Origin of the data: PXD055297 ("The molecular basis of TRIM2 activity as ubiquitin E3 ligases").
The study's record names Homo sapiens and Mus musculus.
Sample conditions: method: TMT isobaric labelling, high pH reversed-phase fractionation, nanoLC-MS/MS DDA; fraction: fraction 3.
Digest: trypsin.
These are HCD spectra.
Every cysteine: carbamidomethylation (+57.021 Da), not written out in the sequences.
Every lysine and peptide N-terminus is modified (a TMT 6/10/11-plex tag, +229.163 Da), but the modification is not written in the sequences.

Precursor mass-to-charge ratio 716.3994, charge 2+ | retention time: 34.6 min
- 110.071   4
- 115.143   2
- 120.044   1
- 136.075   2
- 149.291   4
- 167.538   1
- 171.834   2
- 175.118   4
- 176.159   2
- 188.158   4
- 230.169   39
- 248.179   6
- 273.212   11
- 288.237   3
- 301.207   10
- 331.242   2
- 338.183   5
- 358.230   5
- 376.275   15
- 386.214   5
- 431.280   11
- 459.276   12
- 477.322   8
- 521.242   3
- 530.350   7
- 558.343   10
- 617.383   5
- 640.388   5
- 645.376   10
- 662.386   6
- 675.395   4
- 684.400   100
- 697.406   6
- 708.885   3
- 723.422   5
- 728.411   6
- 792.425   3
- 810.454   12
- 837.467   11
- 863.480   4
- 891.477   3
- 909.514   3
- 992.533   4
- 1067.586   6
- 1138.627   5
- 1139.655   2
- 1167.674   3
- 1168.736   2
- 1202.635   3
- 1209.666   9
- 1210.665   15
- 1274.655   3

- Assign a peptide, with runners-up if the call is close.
  AGTVSM(ox)YTK
Reliability: 99%

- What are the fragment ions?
  376.275 = y1, 477.322 = y2, 640.388 = y3, 301.207 = b1, 358.230 = b2, 459.276 = b3, 558.343 = b4, 645.376 = b5, 723.422 = y4-CH4SO, 810.454 = y5-CH4SO, 1067.586 = y8-CH4SO, 728.411 = b6-CH4SO, 891.477 = b7-CH4SO, 273.212 = a1, 431.280 = a3, 530.350 = a4, 617.383 = a5, 684.400 = precursor-CH4SO++, 136.075 = imm(Y), 230.169 = whole tag